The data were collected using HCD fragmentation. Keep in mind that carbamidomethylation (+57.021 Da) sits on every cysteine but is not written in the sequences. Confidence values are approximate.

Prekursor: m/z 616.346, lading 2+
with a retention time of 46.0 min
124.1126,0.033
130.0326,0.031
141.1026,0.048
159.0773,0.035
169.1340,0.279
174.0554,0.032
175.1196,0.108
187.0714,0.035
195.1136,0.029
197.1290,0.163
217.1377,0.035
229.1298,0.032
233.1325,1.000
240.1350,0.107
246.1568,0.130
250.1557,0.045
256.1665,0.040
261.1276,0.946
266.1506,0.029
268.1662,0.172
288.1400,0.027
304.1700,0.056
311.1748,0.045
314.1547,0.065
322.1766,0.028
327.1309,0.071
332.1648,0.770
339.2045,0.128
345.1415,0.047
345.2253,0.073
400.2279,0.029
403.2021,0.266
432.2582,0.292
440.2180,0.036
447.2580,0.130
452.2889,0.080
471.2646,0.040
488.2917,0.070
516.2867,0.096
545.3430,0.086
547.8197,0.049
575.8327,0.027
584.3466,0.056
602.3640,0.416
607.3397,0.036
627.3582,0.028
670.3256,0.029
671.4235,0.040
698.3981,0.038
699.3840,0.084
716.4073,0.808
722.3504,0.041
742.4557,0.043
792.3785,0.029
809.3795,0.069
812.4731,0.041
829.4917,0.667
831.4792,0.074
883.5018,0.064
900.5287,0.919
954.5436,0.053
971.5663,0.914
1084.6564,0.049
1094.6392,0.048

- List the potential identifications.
  M[Oxidation]LAALNGLSVAR, 99%

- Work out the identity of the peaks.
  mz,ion
233.1325,a2
261.1276,b2
900.5287,y9
971.5663,y10
716.4073,y7
332.1648,b3
829.4917,y8
602.3640,y6
432.2582,y4
403.2021,b4
268.1662,b3-CH4SO
197.1290,b2-CH4SO
246.1568,y2
339.2045,b4-CH4SO
175.1196,y1
516.2867,b5
545.3430,y5
699.3840,y7-NH3
452.2889,b5-CH4SO
345.2253,y3
488.2917,a5
314.1547,b3-H2O
883.5018,y9-NH3
584.3466,precursor-CH4SO++
304.1700,a3
954.5436,y10-NH3
1084.6564,y11
256.1665,int(LAA)
698.3981,y7-H2O
607.3397,precursor-H2O++
229.1298,y2-NH3
670.3256,b7-NH3